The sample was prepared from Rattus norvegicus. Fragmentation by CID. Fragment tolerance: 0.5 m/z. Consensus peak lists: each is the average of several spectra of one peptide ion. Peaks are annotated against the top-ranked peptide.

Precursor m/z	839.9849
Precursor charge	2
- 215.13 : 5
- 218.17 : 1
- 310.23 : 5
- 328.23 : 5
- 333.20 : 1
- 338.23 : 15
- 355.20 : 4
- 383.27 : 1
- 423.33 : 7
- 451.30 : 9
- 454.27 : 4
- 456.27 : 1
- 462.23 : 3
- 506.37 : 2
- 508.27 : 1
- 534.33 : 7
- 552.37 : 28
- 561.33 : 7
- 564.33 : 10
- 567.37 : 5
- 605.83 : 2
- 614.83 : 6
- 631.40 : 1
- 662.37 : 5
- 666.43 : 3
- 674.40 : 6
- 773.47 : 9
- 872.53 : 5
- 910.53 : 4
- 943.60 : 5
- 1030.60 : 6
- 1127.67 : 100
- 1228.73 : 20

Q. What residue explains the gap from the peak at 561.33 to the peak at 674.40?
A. The residue matching the gap of 113.07 is leucine or isoleucine (L/I), residue mass 113.08.

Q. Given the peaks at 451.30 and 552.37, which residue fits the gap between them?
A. The gap comes to 101.07. The residue that fits is threonine (T), residue mass 101.05.

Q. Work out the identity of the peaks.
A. 218.17 y2 +AK, 333.20 y3 +D, 462.23 y4 +E, 561.33 y5 +V, 674.40 y6 +I, 773.47 y7 +V, 872.53 y8 +V, 943.60 y9 +A, 1030.60 y10 +S, 1127.67 y11 +P, 564.33 y11^2+, 1228.73 y12 +T, 614.83 y12^2+, 338.23 b3 +Q(-17.03)LL, 451.30 b4 +L, 552.37 b5 +T, 662.37 y13-H2O^2+, 534.33 b5-H2O, 631.40 b6-H2O, 310.23 a3, 423.33 a4

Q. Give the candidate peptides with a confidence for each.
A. Q(-17.03)LLLTPSAVVIVEDAK (firm, 99%)

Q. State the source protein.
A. Unconventional myosin-Ic (Myo1c, Q63355), residues 920 to 935.

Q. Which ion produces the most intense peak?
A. The peak at m/z 1127.67 comes from y11, that is, the last 11 residues (PSAVVIVEDAK), charge 1+.